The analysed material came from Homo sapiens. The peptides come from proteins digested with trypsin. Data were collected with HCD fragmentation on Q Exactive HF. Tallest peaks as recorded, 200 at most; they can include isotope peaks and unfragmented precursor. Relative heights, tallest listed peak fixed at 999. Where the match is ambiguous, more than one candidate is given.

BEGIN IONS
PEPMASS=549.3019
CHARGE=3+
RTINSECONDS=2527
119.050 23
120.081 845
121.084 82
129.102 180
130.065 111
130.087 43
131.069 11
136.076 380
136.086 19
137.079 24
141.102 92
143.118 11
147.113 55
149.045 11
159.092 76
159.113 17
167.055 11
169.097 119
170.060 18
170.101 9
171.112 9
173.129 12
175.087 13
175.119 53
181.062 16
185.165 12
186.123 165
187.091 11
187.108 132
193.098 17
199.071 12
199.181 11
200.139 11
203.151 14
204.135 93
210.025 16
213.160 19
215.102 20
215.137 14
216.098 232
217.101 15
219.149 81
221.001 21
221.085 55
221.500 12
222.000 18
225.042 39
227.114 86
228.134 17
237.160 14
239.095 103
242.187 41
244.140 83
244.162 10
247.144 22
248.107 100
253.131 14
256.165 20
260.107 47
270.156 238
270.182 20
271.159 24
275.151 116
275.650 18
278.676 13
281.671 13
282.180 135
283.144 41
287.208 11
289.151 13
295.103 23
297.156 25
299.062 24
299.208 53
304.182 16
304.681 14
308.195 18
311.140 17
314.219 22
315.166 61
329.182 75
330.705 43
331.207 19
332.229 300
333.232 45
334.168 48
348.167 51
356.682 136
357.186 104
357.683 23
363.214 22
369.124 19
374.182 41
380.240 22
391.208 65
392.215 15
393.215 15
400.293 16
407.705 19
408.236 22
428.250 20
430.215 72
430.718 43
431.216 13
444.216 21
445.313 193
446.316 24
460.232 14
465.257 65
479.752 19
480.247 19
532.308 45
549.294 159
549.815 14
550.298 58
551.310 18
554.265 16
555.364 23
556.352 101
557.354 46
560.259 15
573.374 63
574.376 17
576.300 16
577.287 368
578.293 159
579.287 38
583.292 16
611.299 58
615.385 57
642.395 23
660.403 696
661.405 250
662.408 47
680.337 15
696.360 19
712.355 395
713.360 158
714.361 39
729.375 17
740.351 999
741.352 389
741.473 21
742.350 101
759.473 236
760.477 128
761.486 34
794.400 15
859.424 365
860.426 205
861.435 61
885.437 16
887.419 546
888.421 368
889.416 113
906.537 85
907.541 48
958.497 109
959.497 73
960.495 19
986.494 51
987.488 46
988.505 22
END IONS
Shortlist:
  SRFWYFVSQLK[Carbamidomethyl]K (low, 60%)
  SRFWYFVSQLKK[Carbamidomethyl] (very low, 15%)
These differ only in where the modification sits.
Measured neutral mass: 1644.884 Da
Explained peaks, taking the likeliest candidate: 120.081 [Imm-F]; 121.084 [Imm-F iso1]; 129.102 [y(1)-H2O]; 130.087 [y(1)-NH3]; 136.076 [Imm-Y]; 137.079 [Imm-Y iso1]; 147.113 [y(1)]; 159.092 [Imm-W]; 159.113 [internal VS-CO]; 169.097 [internal VS-H2O]; 170.101 [internal VS-H2O iso1]; 187.108 [internal VS]; 216.098 [internal SQ]; 217.101 [internal SQ iso1]; 219.149 [internal FV-CO]; 227.114 [b(2)-NH3]; 244.140 [b(2)]; 247.144 [internal FV]; 278.676 [y(4)-NH3++]; 283.144 [internal YF-CO]; 289.151 [b(4)++]; 297.156 [internal VSQ-H2O]; 299.208 [internal LK[Carbamidomethyl]]; 311.140 [internal YF]; 314.219 [y(2)-H2O]; 315.166 [internal VSQ]; 329.182 [internal SQL]; 330.705 [y(5)++]; 331.207 [y(5)++ iso1]; 332.229 [y(2)]; 333.232 [y(2) iso1]; 363.214 [a(3)]; 374.182 [b(3)-NH3]; 380.240 [y(6)++]; 391.208 [b(3)]; 392.215 [b(3) iso1]; 428.250 [internal VSQL]; 444.216 [b(6)++]; 445.313 [y(3)]; 446.316 [y(3) iso1]; 549.294 [a(4)]; 550.298 [a(4) iso1]; 555.364 [y(4)-H2O]; 560.259 [b(4)-NH3]; 573.374 [y(4)]; 574.376 [y(4) iso1]; 577.287 [b(4)]; 578.293 [b(4) iso1]; 642.395 [y(5)-H2O]; 660.403 [y(5)]; 661.405 [y(5) iso1]; 662.408 [y(5) iso2]; 712.355 [a(5)]; 713.360 [a(5) iso1]; 714.361 [a(5) iso2]; 740.351 [b(5)]; 741.352 [b(5) iso1]; 742.350 [b(5) iso2]; 759.473 [y(6)]; 760.477 [y(6) iso1]; 761.486 [y(6) iso2]; 859.424 [a(6)]; 860.426 [a(6) iso1]; 861.435 [a(6) iso2]; 887.419 [b(6)]; 888.421 [b(6) iso1]; 906.537 [y(7)]; 907.541 [y(7) iso1]; 958.497 [a(7)]; 959.497 [a(7) iso1]; 960.495 [a(7) iso2]; 986.494 [b(7)]